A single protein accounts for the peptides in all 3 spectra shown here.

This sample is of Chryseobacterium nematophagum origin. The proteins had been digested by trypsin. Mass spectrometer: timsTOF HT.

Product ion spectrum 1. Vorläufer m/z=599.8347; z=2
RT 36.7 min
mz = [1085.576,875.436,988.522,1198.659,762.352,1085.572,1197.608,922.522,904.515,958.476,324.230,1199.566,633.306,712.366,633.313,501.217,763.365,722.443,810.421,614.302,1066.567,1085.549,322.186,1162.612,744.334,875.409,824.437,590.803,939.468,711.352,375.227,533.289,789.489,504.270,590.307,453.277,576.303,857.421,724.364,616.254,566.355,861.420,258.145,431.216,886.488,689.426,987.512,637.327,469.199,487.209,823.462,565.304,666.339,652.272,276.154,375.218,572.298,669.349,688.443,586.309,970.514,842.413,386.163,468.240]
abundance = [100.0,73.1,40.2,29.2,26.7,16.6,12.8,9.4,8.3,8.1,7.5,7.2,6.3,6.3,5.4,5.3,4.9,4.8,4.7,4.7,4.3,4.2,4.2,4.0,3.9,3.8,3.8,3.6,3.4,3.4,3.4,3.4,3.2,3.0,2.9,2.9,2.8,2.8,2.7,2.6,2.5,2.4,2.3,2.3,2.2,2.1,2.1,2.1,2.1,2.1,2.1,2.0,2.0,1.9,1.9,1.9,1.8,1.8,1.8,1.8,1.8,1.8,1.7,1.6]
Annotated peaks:
- 875.436: y(7)
- 988.522: y(8)
- 1198.659: p
- 762.352: y(6)
- 1085.572: y(9)
- 324.230: b(3)
- 633.306: y(5)
- 501.217: internal IQ(deam)EE
- 744.334: y(6)-18
- 824.437: b(7)
- 711.352: internal PIIQ(deam)EE
- 375.227: y(3)
- 504.270: y(4)
- 857.421: y(7)-18
- 566.355: b(5)
- 258.145: y(2)-18
- 276.154: y(2)
- 970.514: y(8)-18
Suggested sequence: IPIIQ(deam)EEVEK
Confidence in the match: very strong, 99%

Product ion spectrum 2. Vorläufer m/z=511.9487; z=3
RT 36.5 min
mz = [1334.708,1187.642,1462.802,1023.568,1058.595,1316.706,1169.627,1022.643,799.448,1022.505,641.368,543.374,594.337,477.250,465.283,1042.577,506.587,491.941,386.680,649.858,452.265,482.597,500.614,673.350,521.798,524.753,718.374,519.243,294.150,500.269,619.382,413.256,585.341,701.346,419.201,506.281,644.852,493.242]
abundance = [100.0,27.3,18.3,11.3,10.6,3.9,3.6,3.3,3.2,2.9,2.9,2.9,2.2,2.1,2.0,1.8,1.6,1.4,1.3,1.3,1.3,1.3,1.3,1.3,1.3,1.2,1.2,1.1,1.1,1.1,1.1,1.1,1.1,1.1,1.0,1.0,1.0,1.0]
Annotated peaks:
- 1334.708: y(11)
- 1187.642: y(10)
- 1462.802: y(12)
- 1058.595: y(9)
- 1316.706: y(11)-18
- 1169.627: y(10)-18
- 799.448: y(7)-17
- 641.368: y(5)-17
- 543.374: y(4)
- 465.283: y(8)^2
- 718.374: b(6)
- 519.243: internal FEQ(deam)L
- 294.150: b(5)-18^2
- 701.346: b(6)-17
- 506.281: p-17^3
Suggested sequence: AKFEQ(deam)LASDLVRR
Confidence in the match: very strong, 99%

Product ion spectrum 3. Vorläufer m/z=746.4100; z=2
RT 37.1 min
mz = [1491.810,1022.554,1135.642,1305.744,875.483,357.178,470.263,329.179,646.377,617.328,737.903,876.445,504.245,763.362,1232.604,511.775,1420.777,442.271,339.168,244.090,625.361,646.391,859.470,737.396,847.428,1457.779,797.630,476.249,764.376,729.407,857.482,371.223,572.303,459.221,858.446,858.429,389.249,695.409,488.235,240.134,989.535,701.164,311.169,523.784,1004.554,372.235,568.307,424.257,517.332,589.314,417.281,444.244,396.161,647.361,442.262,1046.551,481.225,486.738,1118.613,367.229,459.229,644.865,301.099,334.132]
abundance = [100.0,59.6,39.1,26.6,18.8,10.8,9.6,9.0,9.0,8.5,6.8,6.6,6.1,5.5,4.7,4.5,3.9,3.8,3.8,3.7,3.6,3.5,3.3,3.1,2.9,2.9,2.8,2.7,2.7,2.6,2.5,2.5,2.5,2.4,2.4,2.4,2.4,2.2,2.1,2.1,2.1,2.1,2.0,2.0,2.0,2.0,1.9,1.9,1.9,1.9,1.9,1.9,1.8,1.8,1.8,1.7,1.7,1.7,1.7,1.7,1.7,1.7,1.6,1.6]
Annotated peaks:
- 1491.810: p
- 1022.554: y(8)
- 1135.642: y(9)
- 1305.744: y(11)
- 875.483: y(7)
- 357.178: b(4)
- 470.263: b(5)
- 329.179: a(4)
- 646.377: y(5)
- 617.328: b(6)
- 737.903: p-17^2
- 1232.604: b(11)
- 511.775: y(8)^2
- 1420.777: y(12)
- 339.168: b(4)-18
- 244.090: b(3)
- 737.396: p-18^2
- 729.407: y(6)-18
- 857.482: y(7)-18
- 858.446: y(7)-17
- 488.235: internal TEKQ(deam)
- 1004.554: y(8)-18
- 517.332: y(4)
- 1118.613: y(9)-17
- 644.865: y(11)-17^2
Suggested sequence: ADGLIFQTEKQ(deam)LK
Confidence in the match: strong, 90%

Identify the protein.
Chaperone protein DnaK (dnaK, A0A3M7LBM4).

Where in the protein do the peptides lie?
AKFEQLASDLVRR (297-309), IPIIQEEVEK (340-349), ADGLIFQTEKQLK (533-545).

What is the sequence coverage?
Covered: 36 of 630 residues = 6%.